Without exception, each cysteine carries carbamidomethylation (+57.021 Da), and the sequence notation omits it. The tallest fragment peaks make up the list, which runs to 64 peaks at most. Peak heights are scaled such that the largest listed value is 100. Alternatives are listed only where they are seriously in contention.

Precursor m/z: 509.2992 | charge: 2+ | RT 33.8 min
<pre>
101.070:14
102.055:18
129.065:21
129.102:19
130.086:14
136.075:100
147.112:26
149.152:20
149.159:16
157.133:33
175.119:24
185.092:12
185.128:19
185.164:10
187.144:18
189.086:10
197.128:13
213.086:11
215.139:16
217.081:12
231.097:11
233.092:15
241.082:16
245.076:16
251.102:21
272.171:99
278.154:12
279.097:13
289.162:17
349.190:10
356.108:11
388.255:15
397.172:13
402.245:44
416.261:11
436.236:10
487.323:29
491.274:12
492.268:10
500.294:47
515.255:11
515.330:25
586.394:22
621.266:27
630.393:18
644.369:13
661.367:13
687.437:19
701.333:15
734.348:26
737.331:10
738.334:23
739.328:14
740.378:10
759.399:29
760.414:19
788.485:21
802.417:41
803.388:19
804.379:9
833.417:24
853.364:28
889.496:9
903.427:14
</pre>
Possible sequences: {"QTTTVVAGIK": "99%"}
Molecular formula: C44H80N12O15
Monoisotopic mass: 1016.5866 Da
Precursor mass error: -2.7 ppm
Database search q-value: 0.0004
Protein match: Prominin-1 (PROM1, O43490)
Protein positions: 374-383
Order not shown by the fragments: Q1-T2, A7-I9
Ion assignments:
<pre>
101.070:14 (a1)
102.055:18 (?)
129.065:21 (?)
129.102:19 (y1-H2O)
130.086:14 (y1-NH3)
136.075:100 (?)
147.112:26 (y1)
149.152:20 (?)
149.159:16 (?)
157.133:33 (?)
175.119:24 (?)
185.092:12 (?)
185.128:19 (?)
185.164:10 (?)
187.144:18 (?)
189.086:10 (?)
197.128:13 (?)
213.086:11 (b2-NH3)
215.139:16 (?)
217.081:12 (?)
231.097:11 (?)
233.092:15 (?)
241.082:16 (?)
245.076:16 (?)
251.102:21 (?)
272.171:99 (?)
278.154:12 (?)
279.097:13 (?)
289.162:17 (?)
349.190:10 (?)
356.108:11 (?)
388.255:15 (y4)
397.172:13 (?)
402.245:44 (?)
416.261:11 (?)
436.236:10 (?)
487.323:29 (y5)
491.274:12 (?)
492.268:10 (?)
500.294:47 (p-H2O++)
515.255:11 (?)
515.330:25 (?)
586.394:22 (y6)
621.266:27 (?)
630.393:18 (?)
644.369:13 (?)
661.367:13 (?)
687.437:19 (y7)
701.333:15 (?)
734.348:26 (?)
737.331:10 (?)
738.334:23 (?)
739.328:14 (?)
740.378:10 (?)
759.399:29 (?)
760.414:19 (?)
788.485:21 (y8)
802.417:41 (?)
803.388:19 (?)
804.379:9 (?)
833.417:24 (?)
853.364:28 (?)
889.496:9 (?)
903.427:14 (?)
</pre>

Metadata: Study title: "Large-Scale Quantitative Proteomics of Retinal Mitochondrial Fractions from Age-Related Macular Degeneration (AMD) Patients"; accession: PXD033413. The sample was sourced from Homo sapiens. The peptides come from proteins digested with trypsin. Analysis was carried out on Orbitrap Fusion Lumos.